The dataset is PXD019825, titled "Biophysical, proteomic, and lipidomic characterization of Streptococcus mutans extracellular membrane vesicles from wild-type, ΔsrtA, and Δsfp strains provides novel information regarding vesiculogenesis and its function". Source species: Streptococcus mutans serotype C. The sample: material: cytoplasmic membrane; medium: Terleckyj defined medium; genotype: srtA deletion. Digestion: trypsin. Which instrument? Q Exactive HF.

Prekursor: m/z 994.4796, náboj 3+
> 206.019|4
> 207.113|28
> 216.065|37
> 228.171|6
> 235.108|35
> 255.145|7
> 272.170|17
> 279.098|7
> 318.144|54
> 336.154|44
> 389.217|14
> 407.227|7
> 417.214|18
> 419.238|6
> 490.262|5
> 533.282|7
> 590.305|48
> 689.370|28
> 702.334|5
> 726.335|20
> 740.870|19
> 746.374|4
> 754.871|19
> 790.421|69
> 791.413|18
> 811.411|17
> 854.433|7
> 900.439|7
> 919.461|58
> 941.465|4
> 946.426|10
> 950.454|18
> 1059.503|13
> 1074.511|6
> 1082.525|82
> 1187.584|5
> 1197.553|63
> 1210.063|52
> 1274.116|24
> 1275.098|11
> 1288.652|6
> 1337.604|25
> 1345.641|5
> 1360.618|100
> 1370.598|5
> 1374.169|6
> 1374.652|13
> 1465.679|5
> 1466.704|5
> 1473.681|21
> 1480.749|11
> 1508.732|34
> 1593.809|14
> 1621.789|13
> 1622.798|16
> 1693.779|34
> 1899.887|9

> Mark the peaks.
1360.618 → y11
1082.525 → y9
790.421 → y7
1197.553 → y10
919.461 → y8
318.144 → b3-H2O
1210.063 → y20²⁺
590.305 → y5
336.154 → b3
235.108 → b2
1693.779 → y14
1508.732 → b13
207.113 → a2
689.370 → y6
1274.116 → y21²⁺
1473.681 → y12
726.335 → int(PIRDED)
754.871 → b13²⁺
950.454 → b16²⁺
417.214 → b4-H2O
811.411 → b14²⁺
272.170 → y2
1480.749 → a13
1899.887 → b16
279.098 → int(YD)
255.145 → y2-NH3
533.282 → y4
228.171 → int(VK)
1374.169 → y23²⁺
419.238 → y3
1288.652 → b11
941.465 → b16-H2O²⁺

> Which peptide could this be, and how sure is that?
YATVKPIRDEDGYIYDYETVGNFPR
Probability: 0.99

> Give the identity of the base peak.
The ion y11 gives the peak at m/z 1360.618; it corresponds to the last 11 residues (YDYETVGNFPR), charge 1+.

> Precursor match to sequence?
The calculated m/z comes out at 994.4820, for an error of -2.5 ppm.